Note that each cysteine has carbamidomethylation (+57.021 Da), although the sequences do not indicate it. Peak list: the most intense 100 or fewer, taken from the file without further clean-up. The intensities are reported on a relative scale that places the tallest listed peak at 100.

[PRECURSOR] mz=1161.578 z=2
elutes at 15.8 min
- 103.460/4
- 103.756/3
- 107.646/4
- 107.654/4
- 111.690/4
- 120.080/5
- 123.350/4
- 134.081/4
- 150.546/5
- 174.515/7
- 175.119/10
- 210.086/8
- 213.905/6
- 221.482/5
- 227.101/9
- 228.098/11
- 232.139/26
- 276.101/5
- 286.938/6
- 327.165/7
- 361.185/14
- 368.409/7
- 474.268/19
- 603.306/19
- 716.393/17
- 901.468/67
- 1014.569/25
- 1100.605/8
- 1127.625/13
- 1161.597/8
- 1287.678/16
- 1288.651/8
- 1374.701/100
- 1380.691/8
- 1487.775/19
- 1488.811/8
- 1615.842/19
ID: GSTVNTM(ox)QISCLLGQIELEGR
Chance of being right: 0.99
Modified residues: oxidation on M7; Molecular formula: C95H164N28O35S2; Matched intensity: 76%; Backbone bonds with an ion: 13 of 20; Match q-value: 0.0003; Order taken from the database: G1-M7, G14-Q15
Matched peaks: y1 175.119; b3-H2O 228.098; y2 232.139; internal M(ox)Q 276.101; b4-H2O 327.165; y3 361.185; y4 474.268; y5 603.306; y6 716.393; y8 901.468; y9 1014.569; y10 1127.625; y11 1287.678; y12 1374.701; y13 1487.775; y14 1615.842

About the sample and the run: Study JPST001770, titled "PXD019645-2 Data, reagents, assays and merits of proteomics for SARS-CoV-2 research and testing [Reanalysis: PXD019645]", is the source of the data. Digest: trypsin. Run on Orbitrap Fusion Lumos.